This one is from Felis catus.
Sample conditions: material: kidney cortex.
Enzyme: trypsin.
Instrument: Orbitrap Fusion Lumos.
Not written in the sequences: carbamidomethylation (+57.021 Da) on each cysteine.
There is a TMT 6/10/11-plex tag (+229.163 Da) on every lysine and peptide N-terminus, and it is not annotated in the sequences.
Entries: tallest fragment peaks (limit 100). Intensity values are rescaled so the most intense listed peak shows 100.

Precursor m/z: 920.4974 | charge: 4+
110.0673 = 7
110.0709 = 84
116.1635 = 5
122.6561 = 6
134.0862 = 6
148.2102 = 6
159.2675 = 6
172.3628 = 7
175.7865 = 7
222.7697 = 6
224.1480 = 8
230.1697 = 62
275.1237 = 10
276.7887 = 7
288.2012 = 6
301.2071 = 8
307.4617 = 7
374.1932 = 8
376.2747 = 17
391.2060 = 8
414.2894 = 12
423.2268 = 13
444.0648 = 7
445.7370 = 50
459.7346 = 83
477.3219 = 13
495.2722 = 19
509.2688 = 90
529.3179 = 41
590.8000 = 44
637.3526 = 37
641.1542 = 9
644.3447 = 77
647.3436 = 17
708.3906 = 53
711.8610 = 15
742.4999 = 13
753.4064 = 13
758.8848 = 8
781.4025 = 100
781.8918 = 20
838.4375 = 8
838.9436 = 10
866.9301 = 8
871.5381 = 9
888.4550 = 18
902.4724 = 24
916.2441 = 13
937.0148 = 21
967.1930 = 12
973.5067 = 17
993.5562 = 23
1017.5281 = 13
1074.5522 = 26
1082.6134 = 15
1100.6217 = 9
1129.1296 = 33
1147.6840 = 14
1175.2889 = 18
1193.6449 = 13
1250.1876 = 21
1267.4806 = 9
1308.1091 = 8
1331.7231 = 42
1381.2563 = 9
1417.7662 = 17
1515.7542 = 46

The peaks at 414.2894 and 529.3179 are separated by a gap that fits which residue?
They sit 115.0285 apart, and that matches asparagine (N) with deamidation (residue mass 115.0269).

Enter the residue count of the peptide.
Residues: 27.

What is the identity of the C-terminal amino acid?
K, lysine.

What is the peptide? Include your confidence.
ALN[+0.9840]DHHVYLEGTLLKPNMVTAGHACTK
Probability: 99%

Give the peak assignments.
110.0709 Imm-H | 230.1697 cleaved tag | 275.1237 HH internal | 301.2071 b1 | 374.1932 HHV internal | 376.2747 y1 | 391.2060 b5^2 | 414.2894 b2 | 423.2268 y5^2 | 459.7346 b6^2 | 477.3219 y2 | 509.2688 b7^2 | 529.3179 b3 | 590.8000 b8^2 | 637.3526 y3 | 644.3447 b4 | 647.3436 b9^2 | 708.3906 y4 | 711.8610 b10^2 | 753.4064 a5 | 781.4025 b5 | 781.8918 b12-18^2 | 838.4375 b13-18^2 | 838.9436 b13-18^2 M+1 | 902.4724 y6 | 916.2441 parent-17^4 | 937.0148 y13^2 | 973.5067 y7 | 993.5562 y14^2 | 1017.5281 b7 | 1074.5522 y8 | 1082.6134 b15^2 | 1100.6217 y16^2 | 1129.1296 y17^2 | 1193.6449 y18^2 | 1250.1876 y19^2 | 1331.7231 y20^2 | 1381.2563 y21^2 | 1417.7662 b22^2 | 1515.7542 y12

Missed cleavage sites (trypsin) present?
None.